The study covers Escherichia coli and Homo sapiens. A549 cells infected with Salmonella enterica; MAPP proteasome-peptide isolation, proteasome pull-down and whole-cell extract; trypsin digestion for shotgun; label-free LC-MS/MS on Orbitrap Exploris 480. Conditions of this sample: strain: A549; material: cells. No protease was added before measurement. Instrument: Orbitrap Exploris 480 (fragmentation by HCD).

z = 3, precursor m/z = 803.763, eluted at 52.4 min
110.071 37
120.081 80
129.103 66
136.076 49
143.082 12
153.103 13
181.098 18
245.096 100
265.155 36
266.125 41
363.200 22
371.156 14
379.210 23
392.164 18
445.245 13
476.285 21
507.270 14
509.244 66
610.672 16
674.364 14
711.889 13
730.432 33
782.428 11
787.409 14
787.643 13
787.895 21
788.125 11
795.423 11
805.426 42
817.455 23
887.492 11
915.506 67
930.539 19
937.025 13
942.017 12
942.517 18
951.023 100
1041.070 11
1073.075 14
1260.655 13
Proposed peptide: GAHLQGGAKRVIISAPSADAPM[Oxidation]FV
Match confidence: probable
Modified residues: oxidation on M22
Chemical formula: C106H173N31O31S
Monoisotopic mass: 2408.2634 Da
Matched intensity: 62%
Bonds covered: 8 of 23
Source protein: Glyceraldehyde-3-phosphate dehydrogenase (GAPDH, P04406)
Organism: Homo sapiens
Precursor neutral mass: 2408.267 Da
Marked peaks:
- 110.071: Imm-H
- 120.081: Imm-F
- 245.096: PM[Oxidation] internal
- 265.155: y2
- 266.125: b3
- 371.156: PSAD internal
- 379.210: b4
- 392.164: PM[Oxidation]F internal
- 445.245: y4-CH4SO
- 507.270: b5
- 509.244: y4
- 730.432: b15++
- 782.428: parent-CH4SO+++
- 795.423: y15++
- 915.506: b19++
- 942.017: b20-H2O++
- 942.517: b20-NH3++
- 951.023: b20++
- 1073.075: b22++